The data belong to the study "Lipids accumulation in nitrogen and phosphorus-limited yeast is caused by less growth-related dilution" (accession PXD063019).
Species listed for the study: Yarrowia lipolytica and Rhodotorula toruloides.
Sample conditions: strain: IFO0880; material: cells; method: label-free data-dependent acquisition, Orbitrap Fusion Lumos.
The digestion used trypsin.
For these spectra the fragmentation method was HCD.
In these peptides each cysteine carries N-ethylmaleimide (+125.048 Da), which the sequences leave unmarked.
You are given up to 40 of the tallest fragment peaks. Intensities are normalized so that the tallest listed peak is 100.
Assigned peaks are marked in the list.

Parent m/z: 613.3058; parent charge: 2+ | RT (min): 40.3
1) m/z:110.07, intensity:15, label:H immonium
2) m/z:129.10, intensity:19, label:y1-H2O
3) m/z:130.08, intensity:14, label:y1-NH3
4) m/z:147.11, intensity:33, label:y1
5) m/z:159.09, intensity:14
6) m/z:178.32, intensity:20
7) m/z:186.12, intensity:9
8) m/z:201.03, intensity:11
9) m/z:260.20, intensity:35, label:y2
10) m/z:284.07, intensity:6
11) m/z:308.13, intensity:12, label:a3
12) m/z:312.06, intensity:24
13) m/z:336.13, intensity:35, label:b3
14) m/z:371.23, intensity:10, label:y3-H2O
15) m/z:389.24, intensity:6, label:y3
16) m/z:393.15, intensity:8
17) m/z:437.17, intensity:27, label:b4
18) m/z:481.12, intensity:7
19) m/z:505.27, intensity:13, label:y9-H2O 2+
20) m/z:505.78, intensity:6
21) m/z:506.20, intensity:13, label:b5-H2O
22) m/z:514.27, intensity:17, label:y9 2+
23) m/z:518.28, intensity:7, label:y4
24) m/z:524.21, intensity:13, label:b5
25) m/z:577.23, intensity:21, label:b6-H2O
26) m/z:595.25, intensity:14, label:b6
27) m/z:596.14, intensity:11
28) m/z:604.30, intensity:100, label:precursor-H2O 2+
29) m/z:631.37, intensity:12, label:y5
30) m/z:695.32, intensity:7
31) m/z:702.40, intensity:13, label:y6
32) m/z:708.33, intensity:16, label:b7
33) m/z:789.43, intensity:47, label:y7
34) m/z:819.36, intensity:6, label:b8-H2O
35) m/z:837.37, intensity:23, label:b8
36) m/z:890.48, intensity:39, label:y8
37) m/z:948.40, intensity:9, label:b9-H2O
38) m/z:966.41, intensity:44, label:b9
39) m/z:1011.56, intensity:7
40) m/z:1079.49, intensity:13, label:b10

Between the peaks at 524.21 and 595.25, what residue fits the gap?
The residue mass of alanine (A) is 71.04, which matches the gap of 71.04.

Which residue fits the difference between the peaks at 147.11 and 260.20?
The peaks are 113.09 apart, matching leucine or isoleucine (L/I) with residue mass 113.08.

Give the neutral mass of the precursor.
Taking the proton mass 1.00728 off the m/z and then multiplying by 2 gives 1224.597 Da.

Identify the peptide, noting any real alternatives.
(-17.03)-QSHTSALEELK [confident, 99%]

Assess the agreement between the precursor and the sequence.
The expected m/z is 613.3066, making the error -1.3 ppm.